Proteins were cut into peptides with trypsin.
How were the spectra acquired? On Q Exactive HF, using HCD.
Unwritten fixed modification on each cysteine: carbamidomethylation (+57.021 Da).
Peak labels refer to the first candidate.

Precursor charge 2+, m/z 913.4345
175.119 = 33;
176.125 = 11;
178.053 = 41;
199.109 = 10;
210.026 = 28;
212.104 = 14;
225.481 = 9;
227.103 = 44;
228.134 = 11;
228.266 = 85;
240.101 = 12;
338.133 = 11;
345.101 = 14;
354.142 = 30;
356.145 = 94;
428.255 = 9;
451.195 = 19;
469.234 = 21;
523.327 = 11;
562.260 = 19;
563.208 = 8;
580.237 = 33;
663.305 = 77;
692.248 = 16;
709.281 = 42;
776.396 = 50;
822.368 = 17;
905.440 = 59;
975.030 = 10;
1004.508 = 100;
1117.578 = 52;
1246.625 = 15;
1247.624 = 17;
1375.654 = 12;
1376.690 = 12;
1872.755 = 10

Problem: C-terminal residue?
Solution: Arginine, R.

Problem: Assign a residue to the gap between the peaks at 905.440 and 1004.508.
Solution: Observed 99.068, residue mass 99.068, matched to valine (V).

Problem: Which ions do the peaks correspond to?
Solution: 1004.508 (y9); 356.145 (PEE internal); 663.305 (y6); 905.440 (y8); 1117.578 (y10); 776.396 (y7); 227.103 (PE internal); 709.281 (b6); 175.119 (y1); 580.237 (b5); 354.142 (b3); 469.234 (PEEI internal); 451.195 (b4); 562.260 (y5); 822.368 (b7); 1247.624 (y11 M+1); 692.248 (b6-NH3); 1246.625 (y11); 212.104 (a2); 240.101 (b2); 1375.654 (y12); 338.133 (PEE-H2O internal); 199.109 (PE-CO internal); 563.208 (b5-NH3)

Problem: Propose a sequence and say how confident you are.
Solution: {"(pyro)-QQNPEEIVEITTNGDR": "high"}

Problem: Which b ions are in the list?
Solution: b2, b3, b4, b5, b6 and b7.

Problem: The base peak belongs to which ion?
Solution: m/z 1004.508 represents y9, namely the last 9 residues (VEITTNGDR), charge 1+.

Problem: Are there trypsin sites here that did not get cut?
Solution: No missed sites.